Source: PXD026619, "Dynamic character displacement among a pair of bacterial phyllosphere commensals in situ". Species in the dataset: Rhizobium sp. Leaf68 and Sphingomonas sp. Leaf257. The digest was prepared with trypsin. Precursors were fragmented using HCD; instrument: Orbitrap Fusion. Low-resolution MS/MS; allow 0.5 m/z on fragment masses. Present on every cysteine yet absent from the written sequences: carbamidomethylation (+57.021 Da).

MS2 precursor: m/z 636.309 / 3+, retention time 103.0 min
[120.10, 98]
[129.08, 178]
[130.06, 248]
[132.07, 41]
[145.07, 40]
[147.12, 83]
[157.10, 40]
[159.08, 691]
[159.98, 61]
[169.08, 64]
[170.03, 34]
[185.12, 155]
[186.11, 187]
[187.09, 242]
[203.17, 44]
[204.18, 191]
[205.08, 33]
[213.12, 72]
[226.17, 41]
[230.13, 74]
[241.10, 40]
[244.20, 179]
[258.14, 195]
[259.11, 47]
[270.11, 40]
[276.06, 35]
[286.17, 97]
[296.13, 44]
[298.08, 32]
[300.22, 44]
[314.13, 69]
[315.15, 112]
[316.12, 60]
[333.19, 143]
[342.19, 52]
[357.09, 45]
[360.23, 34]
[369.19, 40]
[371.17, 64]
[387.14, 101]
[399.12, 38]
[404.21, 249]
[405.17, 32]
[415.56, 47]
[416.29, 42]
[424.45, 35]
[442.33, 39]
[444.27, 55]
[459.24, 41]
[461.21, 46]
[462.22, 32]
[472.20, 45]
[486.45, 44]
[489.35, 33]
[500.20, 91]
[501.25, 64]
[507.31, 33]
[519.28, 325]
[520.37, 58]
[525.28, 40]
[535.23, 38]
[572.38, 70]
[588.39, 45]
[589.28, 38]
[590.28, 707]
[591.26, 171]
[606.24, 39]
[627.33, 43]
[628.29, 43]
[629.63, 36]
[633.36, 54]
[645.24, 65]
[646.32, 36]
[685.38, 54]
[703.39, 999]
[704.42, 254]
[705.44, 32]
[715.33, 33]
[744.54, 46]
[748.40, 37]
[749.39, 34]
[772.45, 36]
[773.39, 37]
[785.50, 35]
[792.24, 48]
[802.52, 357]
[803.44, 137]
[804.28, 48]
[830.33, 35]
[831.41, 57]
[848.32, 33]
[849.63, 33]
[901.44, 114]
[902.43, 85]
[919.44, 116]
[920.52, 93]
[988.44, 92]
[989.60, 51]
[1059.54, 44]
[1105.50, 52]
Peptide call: GAGQFGSGWAWVIADAEGK [99%]
PTMs: none; Calculated mass: 1905.9010 Da; Matched intensity: 66%; Bonds covered: 14 of 18; Order not fixed by the main ion series: G1-A2, G6-W9
Fragment matches: 147.12: y1; 204.18: y2; 333.19: y3; 404.21: y4; 519.28: y5; 590.28: y6; 703.39: y7; 802.52: y8; 988.44: y9; 1059.54: y10; 129.08: b2; 186.11: b3; 314.13: b4; 461.21: b5; 848.32: b9; 919.44: b10; 1105.50: b11; 130.06: y1-NH3; 187.09: y2-NH3; 315.15: y3-H2O; 387.14: y4-NH3; 685.38: y7-H2O; 500.20: b6-H2O; 645.24: b8-NH3; 901.44: b10-H2O; 286.17: a4; 120.10: F immonium; 159.08: W immonium; 405.17: y4 iso1; 520.37: y5 iso1; 591.26: y6 iso1; 646.32: b8-NH3 iso1; 704.42: y7 iso1; 803.44: y8 iso1; 989.60: y9 iso1